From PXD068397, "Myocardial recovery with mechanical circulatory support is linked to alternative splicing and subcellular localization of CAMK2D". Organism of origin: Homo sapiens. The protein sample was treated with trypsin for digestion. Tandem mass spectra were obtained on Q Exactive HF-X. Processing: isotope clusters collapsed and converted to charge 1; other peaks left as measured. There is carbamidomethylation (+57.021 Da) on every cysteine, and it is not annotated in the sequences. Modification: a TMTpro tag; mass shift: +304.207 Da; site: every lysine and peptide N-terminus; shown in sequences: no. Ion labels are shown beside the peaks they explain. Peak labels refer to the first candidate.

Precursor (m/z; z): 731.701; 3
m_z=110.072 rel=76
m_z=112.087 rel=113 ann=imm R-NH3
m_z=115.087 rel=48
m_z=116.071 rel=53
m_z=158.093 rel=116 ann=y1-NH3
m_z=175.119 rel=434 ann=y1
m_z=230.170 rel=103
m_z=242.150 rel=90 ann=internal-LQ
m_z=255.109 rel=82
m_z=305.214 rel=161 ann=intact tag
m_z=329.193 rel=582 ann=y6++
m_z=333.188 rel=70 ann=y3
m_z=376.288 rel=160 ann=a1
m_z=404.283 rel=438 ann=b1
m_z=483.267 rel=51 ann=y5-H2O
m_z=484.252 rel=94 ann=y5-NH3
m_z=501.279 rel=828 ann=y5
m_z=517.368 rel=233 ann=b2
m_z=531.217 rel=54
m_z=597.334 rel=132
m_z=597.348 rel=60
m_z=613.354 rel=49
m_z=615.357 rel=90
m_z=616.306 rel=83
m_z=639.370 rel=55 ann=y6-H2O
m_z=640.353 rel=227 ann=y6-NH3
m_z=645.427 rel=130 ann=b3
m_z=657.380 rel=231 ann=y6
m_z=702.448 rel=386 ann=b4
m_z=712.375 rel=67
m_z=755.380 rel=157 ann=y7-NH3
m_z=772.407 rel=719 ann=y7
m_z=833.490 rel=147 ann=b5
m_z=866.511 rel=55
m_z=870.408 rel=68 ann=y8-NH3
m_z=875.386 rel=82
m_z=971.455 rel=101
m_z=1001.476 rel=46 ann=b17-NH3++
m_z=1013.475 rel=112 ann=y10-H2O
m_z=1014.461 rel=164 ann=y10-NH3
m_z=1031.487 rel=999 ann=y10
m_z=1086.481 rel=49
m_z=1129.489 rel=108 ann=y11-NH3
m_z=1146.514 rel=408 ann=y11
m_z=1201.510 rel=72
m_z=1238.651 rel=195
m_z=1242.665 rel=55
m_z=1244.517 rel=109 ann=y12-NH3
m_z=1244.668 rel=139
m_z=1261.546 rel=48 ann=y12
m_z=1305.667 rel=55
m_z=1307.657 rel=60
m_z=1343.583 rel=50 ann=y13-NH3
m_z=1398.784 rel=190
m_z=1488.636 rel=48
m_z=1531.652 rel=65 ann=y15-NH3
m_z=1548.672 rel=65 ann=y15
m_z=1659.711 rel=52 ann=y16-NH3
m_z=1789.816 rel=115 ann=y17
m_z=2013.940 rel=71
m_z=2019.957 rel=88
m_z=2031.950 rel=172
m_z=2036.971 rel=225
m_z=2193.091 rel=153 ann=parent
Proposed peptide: VLQGMVDDGSDDRPAGTR (0.99)
Mods: only the fixed ones | Formula: C83[13C]7H150N26[15N]2O33S | Theoretical neutral mass: 2192.0816 Da | Backbone bonds with an ion: 13 of 17 | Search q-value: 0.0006 | Protein match: PDZ and LIM domain protein 3 (PDLIM3, Q53GG5) | Location: 255-272 | Protein's organism: Homo sapiens